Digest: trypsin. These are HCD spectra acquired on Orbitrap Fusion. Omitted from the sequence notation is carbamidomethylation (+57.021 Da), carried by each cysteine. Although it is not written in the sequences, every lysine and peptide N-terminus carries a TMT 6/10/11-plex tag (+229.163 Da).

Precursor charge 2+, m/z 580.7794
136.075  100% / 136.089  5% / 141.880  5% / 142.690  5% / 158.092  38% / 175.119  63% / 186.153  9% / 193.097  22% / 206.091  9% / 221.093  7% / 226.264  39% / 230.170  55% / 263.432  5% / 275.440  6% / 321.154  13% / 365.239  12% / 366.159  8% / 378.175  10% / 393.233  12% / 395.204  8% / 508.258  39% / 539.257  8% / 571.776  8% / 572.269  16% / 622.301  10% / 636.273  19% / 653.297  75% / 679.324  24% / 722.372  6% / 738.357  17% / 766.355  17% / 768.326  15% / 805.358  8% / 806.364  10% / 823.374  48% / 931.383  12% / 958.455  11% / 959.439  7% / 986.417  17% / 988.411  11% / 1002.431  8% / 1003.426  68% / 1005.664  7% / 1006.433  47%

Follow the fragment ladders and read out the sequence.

The neutral mass is 1159.544 Da for the 2+ precursor at m/z 580.7794.

y ladder, read from the C-terminal end, beginning with water plus a proton (19.018):
y1 175.119: +156.101 = R
y3 395.204: +220.085 = tentatively G + Y, order unknown
y5 539.257: +144.053 = tentatively G + S, order unknown
y6 653.297: +114.040 = N
y7 768.326: +115.029 = D
From: last y ion; to: whole peptide (MH+); difference: 392.23 = Y with the terminal +229.16

b series, reading in from the N-terminus, initial value a proton (1.007):
b1 393.233: +392.226 = Y with the terminal +229.16
b2 508.258: +115.025 = D
b3 622.301: +114.043 = N
b4 679.324: +57.023 = G
b5 766.355: +87.031 = S
b6 823.374: +57.019 = G
Gap from the last b ion to MH+ - H2O: 319.17 = tentatively R + Y, order unknown

Across the two ladders, b 823.374 to the complement of y 175.119: 163.07 = Y

Sequence matched: YDNGSGYR (theoretical mass 1159.546 Da).

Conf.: 99%
Fragment assignments: imm. Y = 136.08 | y1-NH3 = 158.09 | y1 = 175.12 | int GY-CO = 193.10 | int GY = 221.09 | tag ion = 230.17 | y2-NH3 = 321.15 | a1 = 365.24 | y3-NH3 = 378.18 | b1 = 393.23 | y3 = 395.20 | b2 = 508.26 | y5 = 539.26 | prec-H2O^2+ = 571.78 | prec-NH3^2+ = 572.27 | b3 = 622.30 | y6-NH3 = 636.27 | y6 = 653.30 | b4 = 679.32 | a5 = 738.36 | b5 = 766.36 | y7 = 768.33 | b6 = 823.37